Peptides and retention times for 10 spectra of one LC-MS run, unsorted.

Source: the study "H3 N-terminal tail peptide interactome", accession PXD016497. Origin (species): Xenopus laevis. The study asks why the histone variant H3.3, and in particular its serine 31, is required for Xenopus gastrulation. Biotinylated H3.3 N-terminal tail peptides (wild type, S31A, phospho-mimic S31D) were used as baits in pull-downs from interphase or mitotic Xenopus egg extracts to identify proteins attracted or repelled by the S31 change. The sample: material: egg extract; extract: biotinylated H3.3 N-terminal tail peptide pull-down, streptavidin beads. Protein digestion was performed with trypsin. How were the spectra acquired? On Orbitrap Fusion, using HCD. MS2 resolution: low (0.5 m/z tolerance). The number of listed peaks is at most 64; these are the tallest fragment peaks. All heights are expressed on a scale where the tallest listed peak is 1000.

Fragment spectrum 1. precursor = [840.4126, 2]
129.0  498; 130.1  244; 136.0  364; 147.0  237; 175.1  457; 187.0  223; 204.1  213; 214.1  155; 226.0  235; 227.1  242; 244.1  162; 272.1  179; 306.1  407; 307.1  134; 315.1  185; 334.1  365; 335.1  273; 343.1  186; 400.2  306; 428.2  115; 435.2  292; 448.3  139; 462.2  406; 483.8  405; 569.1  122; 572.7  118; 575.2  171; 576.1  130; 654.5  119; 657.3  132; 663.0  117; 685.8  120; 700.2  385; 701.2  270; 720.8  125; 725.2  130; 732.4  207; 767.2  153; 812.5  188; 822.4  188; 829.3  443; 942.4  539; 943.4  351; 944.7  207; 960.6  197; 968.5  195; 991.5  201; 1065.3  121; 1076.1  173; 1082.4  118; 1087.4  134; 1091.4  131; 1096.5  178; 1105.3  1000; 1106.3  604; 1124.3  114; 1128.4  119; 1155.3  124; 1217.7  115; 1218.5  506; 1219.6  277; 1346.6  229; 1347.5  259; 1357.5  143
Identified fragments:
175.1	y1
272.1	y2
400.2	y3
700.2	y6
829.3	y7
942.4	y8
1105.3	y9
1218.5	y10
1346.6	y11
334.1	b2
462.2	b3
575.2	b4
306.1	a2
136.0	imm(Y)
943.4	y8+i
1106.3	y9+i
1219.6	y10+i
Match: FWQIYIEGQDQPR (almost certain)
tR = 80.7 min

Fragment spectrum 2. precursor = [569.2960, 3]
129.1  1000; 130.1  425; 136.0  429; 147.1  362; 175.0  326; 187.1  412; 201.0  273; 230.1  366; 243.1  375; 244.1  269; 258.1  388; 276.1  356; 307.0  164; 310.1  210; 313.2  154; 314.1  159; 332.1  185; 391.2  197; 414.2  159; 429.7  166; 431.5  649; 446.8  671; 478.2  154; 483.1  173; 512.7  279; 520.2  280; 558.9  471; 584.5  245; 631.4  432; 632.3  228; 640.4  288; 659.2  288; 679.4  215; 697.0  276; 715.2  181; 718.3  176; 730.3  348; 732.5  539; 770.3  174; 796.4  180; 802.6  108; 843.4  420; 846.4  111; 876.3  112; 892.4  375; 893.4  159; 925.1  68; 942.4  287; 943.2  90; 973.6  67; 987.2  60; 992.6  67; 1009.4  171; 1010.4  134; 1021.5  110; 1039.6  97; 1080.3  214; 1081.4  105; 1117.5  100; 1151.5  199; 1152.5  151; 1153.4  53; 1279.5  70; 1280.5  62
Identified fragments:
147.1	y1
276.1	y2
391.2	y3
718.3	y6
846.4	y7
1009.4	y8
1080.3	y9
1151.5	y10
1279.5	y11
640.4	y11²⁺
697.0	y12²⁺
732.5	y13²⁺
796.4	y15²⁺
243.1	b3
314.1	b4
129.1	y1-H2O
992.6	y8-NH3
679.4	b8-H2O
136.0	imm(Y)
1010.4	y8+i
1081.4	y9+i
1152.5	y10+i
1280.5	y11+i
Match: NGAALQAAYKDVLDEK (almost certain)
tR = 52.2 min

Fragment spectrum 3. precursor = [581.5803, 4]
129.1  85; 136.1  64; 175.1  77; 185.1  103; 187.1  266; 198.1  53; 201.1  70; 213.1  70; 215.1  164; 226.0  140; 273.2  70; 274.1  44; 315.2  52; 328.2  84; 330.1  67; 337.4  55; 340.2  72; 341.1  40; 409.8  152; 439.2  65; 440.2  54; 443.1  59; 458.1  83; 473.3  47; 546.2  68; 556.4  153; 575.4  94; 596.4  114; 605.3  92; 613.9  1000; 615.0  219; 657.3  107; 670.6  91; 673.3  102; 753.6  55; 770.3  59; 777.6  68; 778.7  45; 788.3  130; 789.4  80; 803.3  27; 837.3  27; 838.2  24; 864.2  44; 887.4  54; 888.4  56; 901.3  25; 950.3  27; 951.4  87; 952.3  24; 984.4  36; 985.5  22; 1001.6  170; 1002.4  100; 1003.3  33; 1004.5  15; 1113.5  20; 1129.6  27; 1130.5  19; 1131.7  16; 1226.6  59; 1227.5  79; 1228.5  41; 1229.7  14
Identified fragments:
175.1	y1
473.3	y4
673.3	y6
337.4	y6²⁺
788.3	y7
887.4	y8
1001.6	y9
1129.6	y10
1226.6	y11
613.9	y11²⁺
409.8	y11³⁺
670.6	y12²⁺
777.6	y14²⁺
215.1	b2
328.2	b3
657.3	b6
984.4	b9
187.1	a2
556.4	y10-H2O²⁺ or y15³⁺
605.3	y11-NH3²⁺ or y11-H2O²⁺
789.4	y7+i
985.5	b9+i
1002.4	y9+i
1130.5	y10+i
Match: TILSNQIVDIPQNVDISLKGR (almost certain)
tR = 87.9 min

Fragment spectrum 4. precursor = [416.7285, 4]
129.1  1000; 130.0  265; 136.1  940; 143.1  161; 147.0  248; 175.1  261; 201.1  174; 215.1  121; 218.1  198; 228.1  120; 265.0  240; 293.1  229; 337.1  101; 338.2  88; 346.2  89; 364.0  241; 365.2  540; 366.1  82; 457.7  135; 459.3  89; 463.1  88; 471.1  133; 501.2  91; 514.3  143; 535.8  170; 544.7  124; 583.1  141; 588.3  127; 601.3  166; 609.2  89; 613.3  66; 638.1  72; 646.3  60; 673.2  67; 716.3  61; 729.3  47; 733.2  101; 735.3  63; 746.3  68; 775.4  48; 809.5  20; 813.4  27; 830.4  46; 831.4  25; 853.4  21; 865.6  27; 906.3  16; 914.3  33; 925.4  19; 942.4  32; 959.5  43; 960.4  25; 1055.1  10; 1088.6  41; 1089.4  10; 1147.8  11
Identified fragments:
147.0	y1
218.1	y2
346.2	y3
459.3	y4
588.3	y5
716.3	y6
830.4	y7
959.5	y8
1088.6	y9
544.7	y9²⁺
601.3	y10²⁺
293.1	b2
364.0	b3
463.1	b4
129.1	y1-H2O
201.1	y2-NH3
813.4	y7-NH3
942.4	y8-NH3
535.8	y9-H2O²⁺
265.0	a2
136.1	imm(Y)
831.4	y7+i
960.4	y8+i
1089.4	y9+i
Match: YEAVLEENKELKAK (almost certain)
tR = 20.4 min

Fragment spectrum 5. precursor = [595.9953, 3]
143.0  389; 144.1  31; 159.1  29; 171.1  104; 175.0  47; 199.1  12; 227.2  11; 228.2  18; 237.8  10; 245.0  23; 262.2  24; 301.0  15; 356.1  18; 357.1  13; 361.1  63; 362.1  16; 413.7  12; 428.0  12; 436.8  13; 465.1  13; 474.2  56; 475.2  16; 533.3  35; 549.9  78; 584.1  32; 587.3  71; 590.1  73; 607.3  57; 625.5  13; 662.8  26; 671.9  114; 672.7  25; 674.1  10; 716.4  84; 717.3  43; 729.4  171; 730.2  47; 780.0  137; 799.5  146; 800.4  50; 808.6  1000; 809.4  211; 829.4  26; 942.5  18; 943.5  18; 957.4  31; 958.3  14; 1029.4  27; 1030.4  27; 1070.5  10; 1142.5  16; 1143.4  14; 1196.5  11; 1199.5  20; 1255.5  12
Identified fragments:
175.0	y1
262.2	y2
361.1	y3
474.2	y4
587.3	y5
716.4	y6
829.4	y7
942.5	y8
549.9	y9²⁺
607.3	y10²⁺
671.9	y11²⁺
729.4	y12²⁺
780.0	y13²⁺
808.6	y14²⁺
171.1	b2
957.4	b9
1199.5	b11
245.0	y2-NH3
662.8	y11-H2O²⁺
799.5	y14-H2O²⁺
143.0	a2
590.1	precursor-H2O³⁺
362.1	y3+i
475.2	y4+i
717.3	y6+i
958.3	b9+i
Match: GLGTDEDRLIEILVSR (almost certain)
tR = 98.8 min

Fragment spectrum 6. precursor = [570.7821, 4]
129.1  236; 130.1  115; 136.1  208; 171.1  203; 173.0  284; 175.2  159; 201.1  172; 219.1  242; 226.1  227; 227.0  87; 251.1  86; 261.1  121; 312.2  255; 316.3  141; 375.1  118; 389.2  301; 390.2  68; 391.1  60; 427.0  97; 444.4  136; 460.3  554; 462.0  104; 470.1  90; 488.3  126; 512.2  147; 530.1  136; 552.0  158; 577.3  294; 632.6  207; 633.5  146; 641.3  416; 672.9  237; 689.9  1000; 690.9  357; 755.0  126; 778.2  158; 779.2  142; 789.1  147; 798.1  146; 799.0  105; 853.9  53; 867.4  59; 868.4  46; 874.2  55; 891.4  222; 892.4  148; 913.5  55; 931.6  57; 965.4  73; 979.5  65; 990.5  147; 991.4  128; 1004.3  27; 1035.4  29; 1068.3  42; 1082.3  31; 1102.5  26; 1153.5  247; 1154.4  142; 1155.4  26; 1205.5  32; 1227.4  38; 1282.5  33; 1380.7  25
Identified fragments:
175.2	y1
312.2	y2
512.2	y4
641.3	y5
778.2	y6
891.4	y7
990.5	y8
1153.5	y9
577.3	y9²⁺
689.9	y11²⁺
460.3	y11³⁺
853.9	y14²⁺
375.1	b3
462.0	b4
219.1	a2
136.1	imm(Y)
892.4	y7+i
1154.4	y9+i
Match: DMQSLDVLPQYVLHEAEHR (almost certain)
tR = 90.0 min

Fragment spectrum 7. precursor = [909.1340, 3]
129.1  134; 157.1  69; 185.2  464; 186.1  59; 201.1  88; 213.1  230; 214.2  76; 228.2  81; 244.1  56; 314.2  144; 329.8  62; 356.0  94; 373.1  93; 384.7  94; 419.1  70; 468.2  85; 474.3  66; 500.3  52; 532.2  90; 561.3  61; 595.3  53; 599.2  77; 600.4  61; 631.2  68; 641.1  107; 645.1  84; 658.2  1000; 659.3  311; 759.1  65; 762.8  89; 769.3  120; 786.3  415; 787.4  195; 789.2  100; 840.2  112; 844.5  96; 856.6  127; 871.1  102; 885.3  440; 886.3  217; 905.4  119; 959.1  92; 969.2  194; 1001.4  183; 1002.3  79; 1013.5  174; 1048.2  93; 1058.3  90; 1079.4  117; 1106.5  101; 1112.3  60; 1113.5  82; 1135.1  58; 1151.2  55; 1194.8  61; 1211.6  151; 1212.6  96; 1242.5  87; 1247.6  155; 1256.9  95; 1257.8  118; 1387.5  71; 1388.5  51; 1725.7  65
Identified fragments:
373.1	y3
474.3	y4
561.3	y5
658.2	y6
329.8	y6²⁺
786.3	y7
885.3	y8
1013.5	y9
1048.2	y19²⁺
1256.9	y23²⁺
213.1	b2
314.2	b3
201.1	b4²⁺
631.2	b6
1001.4	b9
1211.6	b11
157.1	y1-H2O
356.0	y3-NH3
769.3	y7-NH3
185.2	a2
844.5	a8
659.3	y6+i
787.4	y7+i
886.3	y8+i
1002.3	b9+i
1212.6	b11+i
Match: VITSDDIKEPLSGEDLQVQPSTPTR (almost certain)
tR = 67.8 min

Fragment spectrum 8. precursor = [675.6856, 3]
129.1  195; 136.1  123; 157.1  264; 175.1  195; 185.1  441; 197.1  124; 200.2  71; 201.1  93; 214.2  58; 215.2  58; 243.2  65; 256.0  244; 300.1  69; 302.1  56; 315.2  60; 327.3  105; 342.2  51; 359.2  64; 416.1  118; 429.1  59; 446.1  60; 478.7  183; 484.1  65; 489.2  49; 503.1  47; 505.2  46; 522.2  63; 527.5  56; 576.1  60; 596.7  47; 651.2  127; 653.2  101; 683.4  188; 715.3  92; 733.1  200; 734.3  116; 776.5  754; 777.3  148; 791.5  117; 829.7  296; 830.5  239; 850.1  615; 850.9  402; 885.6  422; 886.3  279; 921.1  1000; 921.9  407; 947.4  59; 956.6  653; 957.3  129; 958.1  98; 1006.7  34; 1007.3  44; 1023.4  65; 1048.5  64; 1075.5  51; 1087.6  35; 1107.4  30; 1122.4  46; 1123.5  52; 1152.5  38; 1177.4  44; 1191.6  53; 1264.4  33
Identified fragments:
175.1	y1
359.2	y3
522.2	y4
651.2	y5
1023.4	y8
1122.4	y9
683.4	y11²⁺
733.1	y12²⁺
776.5	y13²⁺
850.1	y14²⁺
885.6	y15²⁺
921.1	y16²⁺
956.6	y17²⁺
185.1	b2
256.0	b3
327.3	b4
342.2	y3-NH3
505.2	y4-NH3
947.4	y17-H2O²⁺
157.1	a2 or y1-H2O
136.1	imm(Y)
Match: LAAAFSVSRVEQDEYALR (almost certain)
tR = 64.4 min

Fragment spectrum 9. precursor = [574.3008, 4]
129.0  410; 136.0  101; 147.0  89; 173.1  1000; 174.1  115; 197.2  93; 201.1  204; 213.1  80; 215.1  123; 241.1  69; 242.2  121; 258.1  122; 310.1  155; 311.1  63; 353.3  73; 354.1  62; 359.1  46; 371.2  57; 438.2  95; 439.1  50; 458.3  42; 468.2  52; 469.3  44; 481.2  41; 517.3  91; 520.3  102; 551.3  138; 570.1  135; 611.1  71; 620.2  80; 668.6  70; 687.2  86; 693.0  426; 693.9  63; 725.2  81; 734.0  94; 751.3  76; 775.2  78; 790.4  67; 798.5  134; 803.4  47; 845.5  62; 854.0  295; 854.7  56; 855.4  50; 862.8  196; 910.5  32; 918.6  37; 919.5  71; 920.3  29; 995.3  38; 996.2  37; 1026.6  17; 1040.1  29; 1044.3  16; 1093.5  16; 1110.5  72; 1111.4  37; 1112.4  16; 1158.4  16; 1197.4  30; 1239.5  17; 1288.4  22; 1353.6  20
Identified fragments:
147.0	y1
310.1	y2
438.2	y3
551.3	y4
1110.5	y9
1353.6	y11
734.0	y12²⁺
798.5	y13²⁺
862.8	y14²⁺
201.1	b2
458.3	b4
129.0	y1-H2O
173.1	a2
693.0	y17-H2O³⁺ or y17-NH3³⁺
570.1	precursor-H2O⁴⁺
136.0	imm(Y)
1111.4	y9+i
Match: SLQEIQELDKDDESLIKYK (almost certain)
tR = 62.8 min

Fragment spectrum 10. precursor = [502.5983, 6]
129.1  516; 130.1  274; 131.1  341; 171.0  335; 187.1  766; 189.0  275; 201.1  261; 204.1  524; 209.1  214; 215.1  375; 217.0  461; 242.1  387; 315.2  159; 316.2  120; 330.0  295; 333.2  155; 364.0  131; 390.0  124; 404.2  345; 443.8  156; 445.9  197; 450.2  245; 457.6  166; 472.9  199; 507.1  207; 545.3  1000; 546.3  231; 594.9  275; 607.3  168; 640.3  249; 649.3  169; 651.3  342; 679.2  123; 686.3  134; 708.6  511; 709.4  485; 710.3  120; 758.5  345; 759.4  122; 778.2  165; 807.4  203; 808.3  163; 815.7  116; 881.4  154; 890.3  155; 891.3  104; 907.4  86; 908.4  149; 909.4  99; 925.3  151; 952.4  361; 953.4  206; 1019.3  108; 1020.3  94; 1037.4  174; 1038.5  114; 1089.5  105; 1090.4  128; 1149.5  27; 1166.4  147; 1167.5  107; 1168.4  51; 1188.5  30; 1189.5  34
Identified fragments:
204.1	y2
333.2	y3
404.2	y4
640.3	y6
881.4	y8
952.4	y9
1089.5	y10
545.3	y10²⁺
1188.5	y11
594.9	y11²⁺
651.3	y12²⁺
472.9	y13³⁺
758.5	y14²⁺
242.1	b2
607.3	b5
807.4	b7
908.4	b8
1037.4	b9
1166.4	b10
129.1	y1-H2O
187.1	y2-NH3
315.2	y3-H2O
1149.5	b10-NH3
909.4	b8+i
953.4	y9+i
1038.5	b9+i
1167.5	b10+i
Match: LQVEHTVTEEITDVDLVHAQIHVAEGK (almost certain)
tR = 72.7 min